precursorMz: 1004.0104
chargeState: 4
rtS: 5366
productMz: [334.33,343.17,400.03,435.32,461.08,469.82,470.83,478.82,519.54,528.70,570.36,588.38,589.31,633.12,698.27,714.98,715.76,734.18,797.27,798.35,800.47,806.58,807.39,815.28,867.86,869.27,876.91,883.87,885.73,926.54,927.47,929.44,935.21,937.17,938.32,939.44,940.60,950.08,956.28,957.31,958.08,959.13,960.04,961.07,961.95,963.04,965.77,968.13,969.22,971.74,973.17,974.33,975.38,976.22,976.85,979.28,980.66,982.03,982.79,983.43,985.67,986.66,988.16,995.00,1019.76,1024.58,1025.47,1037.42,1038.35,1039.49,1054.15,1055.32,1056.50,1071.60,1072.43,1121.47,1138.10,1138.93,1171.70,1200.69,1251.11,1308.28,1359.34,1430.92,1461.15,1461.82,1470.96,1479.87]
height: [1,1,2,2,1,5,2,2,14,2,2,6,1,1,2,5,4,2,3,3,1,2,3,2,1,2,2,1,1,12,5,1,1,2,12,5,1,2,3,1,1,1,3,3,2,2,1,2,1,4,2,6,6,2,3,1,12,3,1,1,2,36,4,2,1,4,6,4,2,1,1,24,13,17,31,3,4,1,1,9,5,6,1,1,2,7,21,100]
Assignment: [TMT6plex]-TVGTPIASVPGSTNTGTVPGSEK[TMT6plex]DSDSM[Oxidation]ETEEK[TMT6plex] picked at isotope +1
P(correct): 70%
Close rivals: [TMT6plex]-TVGTPIASVPGSTN[Deamidated]TGTVPGSEK[TMT6plex]DSDSM[Oxidation]ETEEK[TMT6plex] 10%; other 20%
The extra dalton could be deamidation or an isotope peak.
Taxon: Homo sapiens; Measured neutral mass: 4012.012 Da (M+1 peak)
Fragment assignments under the best match: 1121.47 y16^2+; 1200.69 y18^2+ +GT; 1251.11 y19^2+ +T; 1308.28 y20^2+ +N; 986.66 y24^3+; 1072.43 y27^3+ +ASV; 588.38 b4; 798.35 b6 +PI; 980.66 y24-18^3+; 570.36 b4-18; 519.54 b9-18^2+; 926.54 b18-18^2+; 589.31 b4 M+1

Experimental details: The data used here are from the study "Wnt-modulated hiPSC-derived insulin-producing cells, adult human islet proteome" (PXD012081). Sample origin: Homo sapiens. Recorded for this sample: run type: fraction series; material: hiPSC-derived pancreatic endocrine cells and adult pancreatic islets (mixed in TMT pool); extract: basic pH reversed-phase peptide fraction. Protease used: trypsin. Spectra were acquired by CID fragmentation; the instrument was Orbitrap Fusion. The fragment scans are low resolution (about ±0.5 m/z).